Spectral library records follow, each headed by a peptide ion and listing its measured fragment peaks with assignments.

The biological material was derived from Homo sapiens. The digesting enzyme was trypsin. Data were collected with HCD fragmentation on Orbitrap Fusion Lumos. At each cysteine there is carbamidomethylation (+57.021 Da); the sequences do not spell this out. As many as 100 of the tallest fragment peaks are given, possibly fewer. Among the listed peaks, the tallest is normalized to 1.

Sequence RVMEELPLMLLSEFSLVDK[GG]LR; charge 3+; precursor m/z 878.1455
163.568 : 0.05; 178.209 : 0.46; 178.229 : 0.22; 183.149 : 0.05 = internal-LP-CO; 211.146 : 0.06 = internal-LP; 224.349 : 0.06; 253.098 : 0.06; 288.201 : 0.08 = y2;
367.217 : 0.06; 398.063 : 0.06; 428.223 : 0.28 = b7++; 484.766 : 0.25 = b8++; 530.342 : 0.16 = y3; 550.288 : 0.35 = b9++; 606.826 : 0.28 = b10++; 645.368 : 0.30 = y4;
663.371 : 0.17 = b11++; 706.903 : 0.09; 744.438 : 0.51 = y5; 758.390 : 0.52 = b6; 857.520 : 0.35 = y6; 944.553 : 0.69 = y7; 968.524 : 0.88 = b8; 1071.567 : 0.11 = a9;
1091.622 : 0.70 = y8; 1093.615 : 0.15; 1099.564 : 0.98 = b9; 1212.650 : 0.61 = b10; 1220.666 : 0.28 = y9; 1307.696 : 1.00 = y10; 1325.741 : 0.19 = b11; 1412.757 : 0.07 = b12;
1414.755 : 0.07; 1420.774 : 0.30 = y11; 1533.876 : 0.11 = y12; 1541.839 : 0.11
Certainty: almost certain

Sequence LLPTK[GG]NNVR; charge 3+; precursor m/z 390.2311
110.071 : 0.23; 115.938 : 0.07; 129.102 : 0.27; 130.086 : 0.08; 133.044 : 0.07; 136.075 : 0.14; 141.102 : 0.18; 148.287 : 0.08;
149.023 : 0.16; 158.093 : 0.09 = y1-NH3; 171.112 : 0.21; 173.129 : 0.08; 175.119 : 0.50 = y1; 178.205 : 0.20; 178.225 : 0.39; 199.108 : 0.15;
199.180 : 1.00 = a2; 201.034 : 0.17; 216.113 : 0.10; 217.136 : 0.09; 218.059 : 0.31; 227.175 : 0.17 = b2; 232.140 : 0.28; 296.134 : 0.11;
319.511 : 0.10; 320.680 : 0.14; 341.007 : 0.10; 366.212 : 0.13; 371.202 : 0.14 = y3-NH3; 380.432 : 0.10; 388.230 : 0.10 = y3; 395.206 : 0.64;
423.231 : 0.11 = y6++; 443.248 : 0.20; 445.224 : 0.14; 471.761 : 0.36 = y7++; 502.274 : 0.30 = y4; 503.289 : 0.27; 508.289 : 0.38; 675.716 : 0.10;
744.411 : 0.39 = y5; 798.418 : 0.11; 845.459 : 0.68 = y6
Certainty: almost certain